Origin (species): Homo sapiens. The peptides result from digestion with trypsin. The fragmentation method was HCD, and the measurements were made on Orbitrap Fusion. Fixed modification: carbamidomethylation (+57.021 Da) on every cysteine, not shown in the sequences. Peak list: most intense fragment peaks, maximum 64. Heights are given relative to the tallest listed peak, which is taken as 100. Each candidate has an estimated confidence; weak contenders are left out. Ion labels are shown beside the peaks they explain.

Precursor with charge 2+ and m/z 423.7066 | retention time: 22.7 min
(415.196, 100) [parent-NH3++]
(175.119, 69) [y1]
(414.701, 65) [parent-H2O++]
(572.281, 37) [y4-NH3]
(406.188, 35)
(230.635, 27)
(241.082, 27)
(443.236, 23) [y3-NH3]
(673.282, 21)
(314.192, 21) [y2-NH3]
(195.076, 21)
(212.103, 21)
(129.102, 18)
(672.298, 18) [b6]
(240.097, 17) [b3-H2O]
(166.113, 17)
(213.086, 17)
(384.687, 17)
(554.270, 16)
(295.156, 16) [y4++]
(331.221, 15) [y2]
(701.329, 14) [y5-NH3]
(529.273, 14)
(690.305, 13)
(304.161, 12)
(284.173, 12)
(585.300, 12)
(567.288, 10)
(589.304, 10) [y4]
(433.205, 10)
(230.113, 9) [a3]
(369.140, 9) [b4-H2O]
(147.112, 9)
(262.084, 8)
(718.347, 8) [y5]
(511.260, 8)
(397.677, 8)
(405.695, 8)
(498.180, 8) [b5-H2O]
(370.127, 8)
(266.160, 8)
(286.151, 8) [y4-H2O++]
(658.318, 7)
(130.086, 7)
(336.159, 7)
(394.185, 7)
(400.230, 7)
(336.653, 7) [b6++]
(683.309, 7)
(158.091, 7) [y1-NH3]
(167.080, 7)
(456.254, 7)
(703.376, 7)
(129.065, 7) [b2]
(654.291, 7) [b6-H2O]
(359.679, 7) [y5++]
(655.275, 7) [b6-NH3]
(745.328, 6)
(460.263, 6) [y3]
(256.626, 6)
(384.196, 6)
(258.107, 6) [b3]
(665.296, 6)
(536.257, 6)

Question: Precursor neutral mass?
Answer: 845.399 Da, calculated as (m/z − 1.00728) × 2.

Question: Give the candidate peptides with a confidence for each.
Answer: AGEEERR, probability 95%

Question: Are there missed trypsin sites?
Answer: 1, namely after R6.